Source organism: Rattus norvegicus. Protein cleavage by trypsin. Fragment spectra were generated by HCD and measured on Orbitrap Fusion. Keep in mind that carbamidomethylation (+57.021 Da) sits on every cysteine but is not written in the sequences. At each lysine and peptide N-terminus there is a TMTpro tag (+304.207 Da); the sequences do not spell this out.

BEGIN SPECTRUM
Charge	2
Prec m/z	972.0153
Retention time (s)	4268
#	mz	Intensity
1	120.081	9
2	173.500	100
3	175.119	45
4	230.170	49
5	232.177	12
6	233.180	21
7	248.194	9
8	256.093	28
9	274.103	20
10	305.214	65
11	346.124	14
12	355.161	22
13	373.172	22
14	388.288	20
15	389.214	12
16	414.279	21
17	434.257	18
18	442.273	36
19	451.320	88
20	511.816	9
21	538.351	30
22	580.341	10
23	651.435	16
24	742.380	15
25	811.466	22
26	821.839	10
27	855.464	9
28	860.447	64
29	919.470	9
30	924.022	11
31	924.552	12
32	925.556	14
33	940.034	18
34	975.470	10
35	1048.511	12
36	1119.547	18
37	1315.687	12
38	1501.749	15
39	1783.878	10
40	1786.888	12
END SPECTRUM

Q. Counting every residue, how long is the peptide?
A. Residues: 15.

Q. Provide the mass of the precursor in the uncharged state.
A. 1942.016 Da, calculated as (m/z − 1.00728) × 2.

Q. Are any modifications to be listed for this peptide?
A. No.

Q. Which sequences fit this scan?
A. HGENIIDTLGAEVDR
Chance of being right: 99%
Also possible: none in contention

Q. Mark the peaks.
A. y(1) 175.119, y(3) 389.214, y(8) 860.447, y(9) 975.470, y(12) 1315.687, y(14) 1501.749, b(1) 442.273, b(4) 742.380, b(5) 855.464, a(1) 414.279, intact tag 305.214

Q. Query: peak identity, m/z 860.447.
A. The m/z 860.447 peak is y(8), meaning the last 8 residues (TLGAEVDR), charge 1+.

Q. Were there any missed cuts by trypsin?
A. None were missed.

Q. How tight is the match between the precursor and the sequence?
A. Compared with the calculated m/z (972.0113), the error amounts to +4.1 ppm.

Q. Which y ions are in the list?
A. y1, y3, y8, y9, y12 and y14.